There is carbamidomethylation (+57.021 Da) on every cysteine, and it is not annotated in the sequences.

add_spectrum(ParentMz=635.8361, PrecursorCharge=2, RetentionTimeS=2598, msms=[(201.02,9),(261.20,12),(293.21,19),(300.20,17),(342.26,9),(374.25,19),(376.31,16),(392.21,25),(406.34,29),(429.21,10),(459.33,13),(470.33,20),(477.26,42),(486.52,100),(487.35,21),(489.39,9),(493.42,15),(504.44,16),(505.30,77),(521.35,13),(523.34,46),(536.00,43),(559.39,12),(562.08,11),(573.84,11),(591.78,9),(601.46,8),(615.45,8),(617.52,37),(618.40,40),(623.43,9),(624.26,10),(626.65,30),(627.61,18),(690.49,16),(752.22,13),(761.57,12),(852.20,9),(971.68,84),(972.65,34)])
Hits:
#1 AEVPLAMAEALR (40%)
Neutral mass: 1269.658 Da
Peak labels: [(201.02, "b2"), (300.20, "b3"), (342.26, "y3-NH3"), (470.33, "y4-H2O"), (486.52, "y9++"), (536.00, "y10++"), (559.39, "y5"), (690.49, "y6"), (761.57, "y7"), (971.68, "y9"), (972.65, "y9 13C")]

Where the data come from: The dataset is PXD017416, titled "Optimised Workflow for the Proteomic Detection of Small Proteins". Sampled organism(s): Bacillus subtilis subsp. subtilis str. 168. The peptides come from proteins digested with trypsin. Fragment ions were generated by CID. Fragment m/z values are accurate only to about 0.5.